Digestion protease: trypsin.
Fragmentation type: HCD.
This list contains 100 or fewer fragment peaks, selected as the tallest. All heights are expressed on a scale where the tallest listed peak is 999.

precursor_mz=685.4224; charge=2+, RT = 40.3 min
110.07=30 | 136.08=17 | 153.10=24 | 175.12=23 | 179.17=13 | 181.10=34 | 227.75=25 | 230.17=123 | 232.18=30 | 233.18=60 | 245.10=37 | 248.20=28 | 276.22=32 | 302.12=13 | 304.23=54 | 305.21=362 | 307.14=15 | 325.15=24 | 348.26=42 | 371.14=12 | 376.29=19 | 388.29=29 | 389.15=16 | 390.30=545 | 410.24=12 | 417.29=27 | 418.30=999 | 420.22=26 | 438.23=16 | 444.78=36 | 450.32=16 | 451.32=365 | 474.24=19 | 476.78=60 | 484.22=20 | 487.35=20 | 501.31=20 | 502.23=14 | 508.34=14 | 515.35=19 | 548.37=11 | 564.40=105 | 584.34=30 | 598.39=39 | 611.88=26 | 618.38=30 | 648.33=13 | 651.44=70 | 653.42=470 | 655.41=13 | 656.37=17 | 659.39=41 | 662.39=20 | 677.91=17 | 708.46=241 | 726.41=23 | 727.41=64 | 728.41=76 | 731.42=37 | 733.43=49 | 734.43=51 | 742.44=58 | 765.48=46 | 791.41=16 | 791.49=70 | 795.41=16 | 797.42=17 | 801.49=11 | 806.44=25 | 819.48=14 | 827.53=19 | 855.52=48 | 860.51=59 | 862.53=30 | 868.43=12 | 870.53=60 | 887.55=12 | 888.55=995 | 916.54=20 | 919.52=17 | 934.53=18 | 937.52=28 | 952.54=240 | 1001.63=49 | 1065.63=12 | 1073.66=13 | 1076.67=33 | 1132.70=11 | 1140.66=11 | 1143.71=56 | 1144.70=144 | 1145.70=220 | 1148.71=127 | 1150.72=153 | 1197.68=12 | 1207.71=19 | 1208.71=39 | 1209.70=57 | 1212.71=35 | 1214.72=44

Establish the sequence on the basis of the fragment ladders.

A neutral mass of 1368.830 Da follows from the precursor at m/z 685.4224 with charge 2+.

y series from the C-terminal end, starting value H2O + H+ (19.018):
y1 451.32: +432.30 = K(+304.21)
y2 564.40: +113.08 = L/I
y3 651.44: +87.04 = S
y4 708.46: +57.02 = G
y6 952.54: +244.08 = possibly D + E, or M(+15.99) + P (order not shown)
MH+ - last y ion: 417.30 = L/I with the terminal +304.21

b ladder as read from the N-terminus, with a proton (1.007) as the base:
b1 418.30: +417.29 = L/I with the terminal +304.21
b2 515.35: +97.05 = P
b3 662.39: +147.04 = M(+15.99)
b5 806.44: +144.05 = possibly G + S (order not shown)
b6 919.52: +113.08 = L/I
What remains between the final b ion and the whole peptide (MH+, less water)? 432.31 = K(+304.21)

The peptide comes out as (tmtpro)-LPM(ox)GSIK(tmtpro), calculated mass 1368.830 Da. These steps cannot tell L from I.

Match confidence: near certain, 99%
Annotated peaks:
302.12	PM(ox)G internal
305.21	intact tag
389.15	PM(ox)GS internal
390.30	a1
418.30	b1
444.78	y6-CH4SO++
451.32	y1
476.78	y6++
487.35	a2
502.23	PM(ox)GSI internal
515.35	b2
564.40	y2
598.39	b3-CH4SO
651.44	y3
653.42	precursor-CH4SO++
655.41	b4-CH4SO
662.39	b3
708.46	y4
742.44	b5-CH4SO
791.49	y5-CH4SO
806.44	b5
888.55	y6-CH4SO
919.52	b6
934.53	y6-H2O
952.54	y6